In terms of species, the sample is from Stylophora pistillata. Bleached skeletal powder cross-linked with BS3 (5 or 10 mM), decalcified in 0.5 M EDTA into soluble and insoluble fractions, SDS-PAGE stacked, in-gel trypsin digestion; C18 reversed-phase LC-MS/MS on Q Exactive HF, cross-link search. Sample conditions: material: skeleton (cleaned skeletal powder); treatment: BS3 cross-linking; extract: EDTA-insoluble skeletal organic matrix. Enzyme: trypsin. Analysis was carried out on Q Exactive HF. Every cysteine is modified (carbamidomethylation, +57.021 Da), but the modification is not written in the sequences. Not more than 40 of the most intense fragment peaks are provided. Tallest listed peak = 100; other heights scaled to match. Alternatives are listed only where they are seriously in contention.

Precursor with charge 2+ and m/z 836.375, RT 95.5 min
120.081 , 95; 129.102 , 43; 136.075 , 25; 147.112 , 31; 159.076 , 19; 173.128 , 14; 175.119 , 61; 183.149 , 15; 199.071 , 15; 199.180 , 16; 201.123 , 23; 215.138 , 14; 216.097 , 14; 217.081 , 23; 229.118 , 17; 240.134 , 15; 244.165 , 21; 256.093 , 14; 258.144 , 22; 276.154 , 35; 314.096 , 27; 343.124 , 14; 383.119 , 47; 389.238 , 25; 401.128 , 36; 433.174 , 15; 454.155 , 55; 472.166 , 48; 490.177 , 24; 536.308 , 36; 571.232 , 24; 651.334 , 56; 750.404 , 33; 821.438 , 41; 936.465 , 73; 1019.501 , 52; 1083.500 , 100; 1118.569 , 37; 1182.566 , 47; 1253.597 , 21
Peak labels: 147.112 y(1)+, 276.154 y(2)+, 389.238 y(3)+, 536.308 y(4)+, 651.334 y(5)+, 750.404 y(6)+, 821.438 y(7)+, 936.465 y(8)+, 1083.500 y(9)+, 1182.566 y(10)+, 1253.597 y(11)+, 217.081 b(2)+, 490.177 b(5)+, 129.102 y(1)-H2O+, 258.144 y(2)-H2O+, 1019.501 y(9)-CH4SO+, 1118.569 y(10)-CH4SO+, 199.071 b(2)-H2O+, 314.096 b(3)-H2O+, 401.128 b(4)-H2O+, 472.166 b(5)-H2O+, 571.232 b(6)-H2O+, 159.076 internal-SA, 433.174 internal-AVM(ox)D, 120.081 F immonium
Assignment: ESDSAVM(ox)DAVDFLEK, 99%
Modified residues: oxidation on M7 | Theoretical neutral mass: 1670.7345 Da | Explained intensity: 73% | Bond coverage: 12 of 14 | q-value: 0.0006 | Source protein: Apolipophorin (2, A0A2B4RUI0) | Protein positions: 469-483 | Organism: Stylophora pistillata | Observed mass: 1670.735 Da | Order not shown by the fragments: E1-S2, D3-S4